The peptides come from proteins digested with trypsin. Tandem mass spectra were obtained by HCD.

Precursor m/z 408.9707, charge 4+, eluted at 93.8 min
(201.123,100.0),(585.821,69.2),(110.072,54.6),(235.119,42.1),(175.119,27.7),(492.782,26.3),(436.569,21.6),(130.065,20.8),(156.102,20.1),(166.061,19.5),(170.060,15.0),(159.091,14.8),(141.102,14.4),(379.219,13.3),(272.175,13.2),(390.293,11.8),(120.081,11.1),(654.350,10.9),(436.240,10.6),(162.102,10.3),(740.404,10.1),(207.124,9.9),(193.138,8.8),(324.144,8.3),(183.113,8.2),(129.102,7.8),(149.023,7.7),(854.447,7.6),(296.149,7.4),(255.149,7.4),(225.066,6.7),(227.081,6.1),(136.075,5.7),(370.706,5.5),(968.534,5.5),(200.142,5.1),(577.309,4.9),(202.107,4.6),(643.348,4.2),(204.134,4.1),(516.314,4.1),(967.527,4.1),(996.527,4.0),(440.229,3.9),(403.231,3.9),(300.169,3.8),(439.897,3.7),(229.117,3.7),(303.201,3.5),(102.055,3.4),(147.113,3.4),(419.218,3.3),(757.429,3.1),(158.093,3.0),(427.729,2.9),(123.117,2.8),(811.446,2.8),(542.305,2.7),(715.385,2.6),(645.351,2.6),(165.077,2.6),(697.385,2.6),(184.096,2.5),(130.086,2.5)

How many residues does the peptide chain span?
Residue count: 13.

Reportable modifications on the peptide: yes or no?
No, there is none to report.

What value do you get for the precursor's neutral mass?
From (m/z − 1.00728) × 4 we get 1631.854 Da.

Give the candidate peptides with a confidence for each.
#1 DIPHWLNPTRVER | almost certain, 99%

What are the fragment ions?
y1 175.119, y3 403.231, y6 757.429, y6(2+) 379.219, y7(2+) 436.240, y8(2+) 492.782, y9(2+) 585.821, y10(2+) 654.350, y10(3+) 436.569, b2 229.117, y1-NH3 158.093, y4-NH3 542.305, y5-NH3 643.348, y6-NH3 740.404, y6-NH3(2+) 370.706, y7-NH3 854.447, y7-NH3(2+) 427.729, y8-NH3 967.527, y9-NH3(2+) 577.309, y10-H2O(2+) 645.351, a2 201.123, int PH-CO 207.124, int PH 235.119, int WL-CO 272.175, int HW-CO 296.149, int WL 300.169, int HW 324.144, immonium E 102.055, immonium H 110.072, immonium W 159.091

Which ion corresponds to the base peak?
Assignment for m/z 201.123: a2, i.e. the first 2 residues (DI), charge 1+, minus CO.

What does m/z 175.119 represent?
m/z 175.119 = y1; the last residue (R), charge 1+.

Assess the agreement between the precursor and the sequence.
By calculation the m/z is 408.9706, which means an error of +0.3 ppm.